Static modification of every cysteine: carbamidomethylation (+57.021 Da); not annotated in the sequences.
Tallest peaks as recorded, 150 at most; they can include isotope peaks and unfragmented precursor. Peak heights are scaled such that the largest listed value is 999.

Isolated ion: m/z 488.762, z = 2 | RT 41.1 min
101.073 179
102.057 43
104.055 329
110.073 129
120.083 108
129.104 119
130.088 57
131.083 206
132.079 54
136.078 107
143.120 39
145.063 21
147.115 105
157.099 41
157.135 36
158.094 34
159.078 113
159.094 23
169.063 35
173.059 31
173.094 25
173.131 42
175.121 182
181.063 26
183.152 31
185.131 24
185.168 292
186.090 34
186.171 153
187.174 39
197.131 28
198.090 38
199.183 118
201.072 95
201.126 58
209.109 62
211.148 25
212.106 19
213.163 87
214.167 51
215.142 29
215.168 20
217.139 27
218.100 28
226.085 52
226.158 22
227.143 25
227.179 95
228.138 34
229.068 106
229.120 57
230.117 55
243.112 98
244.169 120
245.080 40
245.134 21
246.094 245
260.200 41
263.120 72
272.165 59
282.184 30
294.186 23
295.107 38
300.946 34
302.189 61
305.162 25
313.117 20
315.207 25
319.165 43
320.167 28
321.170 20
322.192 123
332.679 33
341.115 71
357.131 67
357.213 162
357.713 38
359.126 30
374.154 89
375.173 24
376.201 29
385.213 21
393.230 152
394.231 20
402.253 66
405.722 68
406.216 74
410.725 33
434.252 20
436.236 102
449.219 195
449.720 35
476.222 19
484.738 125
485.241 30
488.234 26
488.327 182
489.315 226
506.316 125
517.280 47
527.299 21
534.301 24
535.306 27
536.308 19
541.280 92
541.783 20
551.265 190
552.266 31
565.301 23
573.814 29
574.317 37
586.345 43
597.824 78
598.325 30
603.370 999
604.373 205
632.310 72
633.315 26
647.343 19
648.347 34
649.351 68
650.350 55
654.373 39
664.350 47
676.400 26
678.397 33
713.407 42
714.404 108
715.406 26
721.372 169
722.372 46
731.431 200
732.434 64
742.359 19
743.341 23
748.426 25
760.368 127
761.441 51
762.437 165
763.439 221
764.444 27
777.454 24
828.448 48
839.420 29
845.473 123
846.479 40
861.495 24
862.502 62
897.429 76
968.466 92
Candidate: MNQPLAFR
ID confidence: secure, 99%
Competing matches: none close
Mods: none
Calculated mass: 975.4960 Da
Explained intensity: 34%
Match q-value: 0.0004
Peak assignments: 101.073 [immonium Q], 104.055 [immonium M], 120.083 [immonium F], 158.094 [y1-NH3], 175.121 [y1], 218.100 [a2], 229.068 [b2-NH3], 246.094 [b2], 282.184 [internal PLA], 302.189 [y5²⁺], 305.162 [y2-NH3], 322.192 [y2], 357.131 [b3-NH3], 374.154 [b3], 376.201 [y3-NH3], 393.230 [y3], 394.231 [y3 isotope], 506.316 [y4], 586.345 [y5-NH3], 603.370 [y5], 604.373 [y5 isotope], 714.404 [y6-NH3], 715.406 [y6-NH3 isotope], 731.431 [y6], 732.434 [y6 isotope], 828.448 [y7-NH3], 845.473 [y7], 846.479 [y7 isotope]
Likely interfering peptide: SALLIAHQDDINR, charge 3, m/z 489.27; its peaks: 159.078 [b2], 272.165 [b3], 402.253 [y3], 517.280 [y4], 632.310 [y5], 760.368 [y6], 897.429 [y7], 968.466 [y8]

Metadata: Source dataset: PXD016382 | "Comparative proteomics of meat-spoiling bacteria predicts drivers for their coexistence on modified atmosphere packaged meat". Proteins were cut into peptides with trypsin. Setup: Q Exactive HF-X, HCD.